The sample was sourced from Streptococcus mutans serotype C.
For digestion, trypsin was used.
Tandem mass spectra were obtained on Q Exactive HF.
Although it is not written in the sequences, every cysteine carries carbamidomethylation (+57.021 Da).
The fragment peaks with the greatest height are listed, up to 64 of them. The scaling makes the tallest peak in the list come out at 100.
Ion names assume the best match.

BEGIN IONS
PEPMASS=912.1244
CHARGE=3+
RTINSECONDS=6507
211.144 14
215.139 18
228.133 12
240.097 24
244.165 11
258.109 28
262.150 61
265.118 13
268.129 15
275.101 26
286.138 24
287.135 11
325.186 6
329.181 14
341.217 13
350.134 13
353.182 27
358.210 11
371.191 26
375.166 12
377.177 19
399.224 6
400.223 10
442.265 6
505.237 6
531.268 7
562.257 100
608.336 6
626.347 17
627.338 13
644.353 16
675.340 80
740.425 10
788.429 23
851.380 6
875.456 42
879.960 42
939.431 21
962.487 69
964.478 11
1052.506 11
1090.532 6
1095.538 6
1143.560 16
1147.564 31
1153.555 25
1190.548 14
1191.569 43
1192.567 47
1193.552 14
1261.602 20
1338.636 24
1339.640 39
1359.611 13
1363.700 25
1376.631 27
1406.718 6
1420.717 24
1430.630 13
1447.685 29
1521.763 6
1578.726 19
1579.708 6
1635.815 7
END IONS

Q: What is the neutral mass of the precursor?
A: By the relation M = (m/z − 1.00728) × 3, M is 2733.351 Da.

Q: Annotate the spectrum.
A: 562.257 [y5], 675.340 [y6], 962.487 [y9], 262.150 [y2], 875.456 [y8], 1147.564 [y11], 1447.685 [y14], 1376.631 [y13], 286.138 [b3-H2O], 788.429 [y7], 1261.602 [y12], 377.177 [y3], 1578.726 [y15], 215.139 [internal-TI], 626.347 [b6-H2O], 644.353 [b6], 329.181 [internal-TIN], 1430.630 [y14-NH3], 627.338 [b6-NH3], 1359.611 [y13-NH3], 341.217 [internal-INI], 228.133 [internal-IN], 287.135 [internal-TGQ], 740.425 [b7-NH3], 531.268 [b5], 1090.532 [y10], 442.265 [internal-TINI], 505.237 [y4], 399.224 [b4-H2O]

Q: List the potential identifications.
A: TTTINILTGQLMADNGQSSILGQDSR
Confidence in the match: 0.99

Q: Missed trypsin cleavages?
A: No missed cleavages.

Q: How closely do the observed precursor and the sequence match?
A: The error is -3.3 ppm, given a calculated m/z of 912.1274.

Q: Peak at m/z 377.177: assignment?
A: The peak at m/z 377.177 is assigned to y3, which represents the last 3 residues (DSR), charge 1+.